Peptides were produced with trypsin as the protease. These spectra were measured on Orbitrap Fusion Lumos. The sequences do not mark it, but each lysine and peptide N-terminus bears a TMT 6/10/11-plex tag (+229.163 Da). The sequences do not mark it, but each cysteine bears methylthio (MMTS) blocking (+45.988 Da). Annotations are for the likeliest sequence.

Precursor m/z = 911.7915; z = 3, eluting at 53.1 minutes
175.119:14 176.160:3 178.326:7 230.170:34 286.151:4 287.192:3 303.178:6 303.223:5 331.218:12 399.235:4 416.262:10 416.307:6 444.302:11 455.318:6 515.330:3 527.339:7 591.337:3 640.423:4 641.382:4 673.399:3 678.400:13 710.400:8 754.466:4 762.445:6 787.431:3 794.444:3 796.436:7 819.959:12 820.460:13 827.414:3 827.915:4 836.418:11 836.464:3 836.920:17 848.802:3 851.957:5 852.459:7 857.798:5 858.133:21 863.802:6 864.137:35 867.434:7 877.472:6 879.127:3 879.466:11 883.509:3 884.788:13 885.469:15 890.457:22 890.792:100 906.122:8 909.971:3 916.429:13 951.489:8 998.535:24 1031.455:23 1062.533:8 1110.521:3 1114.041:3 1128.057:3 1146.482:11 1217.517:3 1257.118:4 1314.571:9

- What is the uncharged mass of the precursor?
  Mass (neutral) 2732.353 Da, computed as (m/z − 1.00728) × 3.

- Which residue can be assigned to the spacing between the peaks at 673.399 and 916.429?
  The spacing of 243.030 matches tyrosine (Y) with phosphorylation, whose residue mass is 243.030.

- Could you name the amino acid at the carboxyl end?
  That is arginine (R).

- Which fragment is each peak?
  175.119 (y(1) +R) | 303.178 (y(2) +Q) | 416.262 (y(3) +L) | 515.330 (y(4) +V) | 673.399 (y(6) +SA) | 916.429 (y(7) +Y[+79.9663]) | 1031.455 (y(8) +D) | 1146.482 (y(9) +D) | 1217.517 (y(10) +A) | 1314.571 (y(11) +P) | 836.418 (y(12) 2+ +K) | 331.218 (b(1) +T) | 444.302 (b(2) +L) | 591.337 (b(3) +M[+15.9949]) | 1062.533 (b(7)) | 710.400 (b(8) 2+ +K) | 794.444 (b(10) 2+ +PA) | 851.957 (b(11) 2+ +D) | 286.151 (y(2)-NH3) | 399.235 (y(3)-NH3) | 827.414 (y(12)-H2O 2+) | 527.339 (b(3)-CH4SO) | 640.423 (b(4)-CH4SO) | 754.466 (b(5)-CH4SO) | 883.509 (b(6)-CH4SO) | 998.535 (b(7)-CH4SO) | 303.223 (a(1)) | 416.307 (a(2)) | 879.127 (prec-H3PO4 3+) | 890.457 (prec-CH4SO 3+) | 906.122 (prec-NH3 3+) | 641.382 (DKPA internal) | 230.170 (whole tag) | 827.915 (y(12)-H2O 2+ isotope) | 836.920 (y(12) 2+ isotope) | 852.459 (b(11) 2+ isotope)

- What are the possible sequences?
  TLM[+15.9949]LNEDKPADDY[+79.9663]SAVLQR
Estimated probability: 0.99

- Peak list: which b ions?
  b1, b2, b3, b7, b8, b10 and b11.

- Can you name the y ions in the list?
  y1, y2, y3, y4, y6, y7, y8, y9, y10, y11 and y12.